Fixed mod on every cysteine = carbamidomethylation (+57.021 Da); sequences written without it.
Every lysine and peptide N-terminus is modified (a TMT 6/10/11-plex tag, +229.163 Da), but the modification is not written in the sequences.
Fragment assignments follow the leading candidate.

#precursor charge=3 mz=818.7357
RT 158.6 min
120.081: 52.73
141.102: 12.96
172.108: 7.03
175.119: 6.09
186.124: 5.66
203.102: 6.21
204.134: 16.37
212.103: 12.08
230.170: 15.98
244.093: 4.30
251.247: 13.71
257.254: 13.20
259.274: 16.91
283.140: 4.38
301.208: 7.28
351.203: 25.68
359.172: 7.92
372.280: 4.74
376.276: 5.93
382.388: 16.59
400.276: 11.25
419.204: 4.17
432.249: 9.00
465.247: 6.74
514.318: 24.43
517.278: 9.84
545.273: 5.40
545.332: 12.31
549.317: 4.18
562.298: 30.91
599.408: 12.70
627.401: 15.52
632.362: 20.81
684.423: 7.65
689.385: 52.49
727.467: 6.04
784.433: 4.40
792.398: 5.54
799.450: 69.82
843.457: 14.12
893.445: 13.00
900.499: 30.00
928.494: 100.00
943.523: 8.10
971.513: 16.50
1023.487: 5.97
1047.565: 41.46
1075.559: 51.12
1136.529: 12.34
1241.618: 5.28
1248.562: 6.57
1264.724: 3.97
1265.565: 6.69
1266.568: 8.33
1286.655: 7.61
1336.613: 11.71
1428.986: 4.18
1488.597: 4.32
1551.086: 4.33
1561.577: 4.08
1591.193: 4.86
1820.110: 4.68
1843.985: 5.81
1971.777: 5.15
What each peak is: immonium F at 120.081, b5 at 689.385, b4 at 632.362, b8 at 971.513, intact tag at 230.170, b7 at 843.457, y7 at 893.445, y9 at 1136.529, b3 at 545.332, GPG internal at 212.103, y11 at 1336.613, b2 at 432.249, y10 iso1 at 1266.568, a8 at 943.523, b1 at 301.208, y10 at 1265.565, y10-17 at 1248.562, y1 at 175.119, y6 at 792.398, PGQ internal at 283.140, y4 at 549.317, y3-17 at 419.204
Peptide call: AMLSGPGQFAENETNEINFR
Confidence: 99%
Runners-up: -
Modifications: only the fixed ones
Chemical formula: C103[13C]4H165N28[15N]O35S
Theoretical neutral mass: 2453.1848 Da
Intensity explained: 32%
Source protein: Elongin-C (MGAL_10B049730, A0A8B6HJS6)
Neutral mass: 2453.185 Da

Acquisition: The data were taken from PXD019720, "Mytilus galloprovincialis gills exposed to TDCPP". Derived from Mytilus galloprovincialis. Cleavage enzyme: trypsin. Tandem mass spectra were obtained on LTQ Orbitrap Elite.